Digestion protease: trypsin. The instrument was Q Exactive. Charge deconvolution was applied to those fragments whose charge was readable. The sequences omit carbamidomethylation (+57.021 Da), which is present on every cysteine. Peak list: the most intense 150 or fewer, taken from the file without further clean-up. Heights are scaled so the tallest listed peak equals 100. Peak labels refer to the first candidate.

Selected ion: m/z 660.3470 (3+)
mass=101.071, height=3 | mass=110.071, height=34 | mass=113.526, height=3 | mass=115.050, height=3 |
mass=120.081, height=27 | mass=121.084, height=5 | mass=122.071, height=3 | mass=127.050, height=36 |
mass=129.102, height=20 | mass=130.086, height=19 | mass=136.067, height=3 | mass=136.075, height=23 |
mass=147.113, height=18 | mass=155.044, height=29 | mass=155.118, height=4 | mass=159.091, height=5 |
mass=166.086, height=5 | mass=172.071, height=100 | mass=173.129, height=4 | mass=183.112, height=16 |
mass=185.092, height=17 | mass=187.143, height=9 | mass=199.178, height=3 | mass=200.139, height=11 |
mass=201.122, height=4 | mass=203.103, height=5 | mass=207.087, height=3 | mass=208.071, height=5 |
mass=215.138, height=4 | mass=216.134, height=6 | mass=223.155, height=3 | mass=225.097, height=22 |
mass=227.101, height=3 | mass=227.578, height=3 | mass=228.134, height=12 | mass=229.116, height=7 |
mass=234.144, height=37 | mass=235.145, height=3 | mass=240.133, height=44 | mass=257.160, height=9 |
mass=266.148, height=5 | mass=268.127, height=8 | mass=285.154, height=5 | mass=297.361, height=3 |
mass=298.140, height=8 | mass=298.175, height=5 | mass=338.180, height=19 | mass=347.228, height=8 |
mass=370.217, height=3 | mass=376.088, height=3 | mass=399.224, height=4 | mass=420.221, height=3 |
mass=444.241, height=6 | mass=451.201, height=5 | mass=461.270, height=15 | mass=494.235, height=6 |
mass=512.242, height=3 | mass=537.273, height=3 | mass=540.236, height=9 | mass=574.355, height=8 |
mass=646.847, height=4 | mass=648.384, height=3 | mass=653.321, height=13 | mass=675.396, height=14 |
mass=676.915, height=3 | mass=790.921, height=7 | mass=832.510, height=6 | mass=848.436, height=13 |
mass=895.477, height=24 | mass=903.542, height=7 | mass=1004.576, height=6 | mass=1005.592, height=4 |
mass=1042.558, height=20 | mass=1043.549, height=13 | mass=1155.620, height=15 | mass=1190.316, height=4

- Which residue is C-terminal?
  K (lysine).

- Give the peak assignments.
  m/z 172.071: b2
m/z 234.144: y2
m/z 110.071: imm(H)
m/z 155.044: b2-NH3
m/z 120.081: imm(F)
m/z 895.477: y8
m/z 136.075: imm(Y)
m/z 225.097: SH internal
m/z 129.102: y1-H2O
m/z 1042.558: y9
m/z 338.180: ISH internal
m/z 130.086: y1-NH3
m/z 147.113: y1
m/z 183.112: SI-H2O internal
m/z 1155.620: y10
m/z 461.270: y4
m/z 675.396: y6
m/z 228.134: NI internal
m/z 200.139: NI-CO internal
m/z 187.143: TI-CO internal
m/z 257.160: a3
m/z 574.355: y5
m/z 347.228: y3
m/z 268.127: b3-NH3
m/z 229.116: ID internal
m/z 444.241: y4-NH3
m/z 216.134: y2-H2O
m/z 121.084: imm(F) M+1
m/z 285.154: b3
m/z 201.122: SI internal
m/z 215.138: TI internal
m/z 646.847: y11++
m/z 173.129: SI-CO internal
m/z 207.087: SH-H2O internal
m/z 235.145: y2 M+1

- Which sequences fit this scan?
  GNIDSISHLFGYTINISK (prob. 0.99)

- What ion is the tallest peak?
  The ion observed at m/z 172.071 is b2. It represents the first 2 residues (GN), charge 1+.

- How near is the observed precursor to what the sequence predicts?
  Referenced to the computed m/z of 660.3459, the error is +1.6 ppm.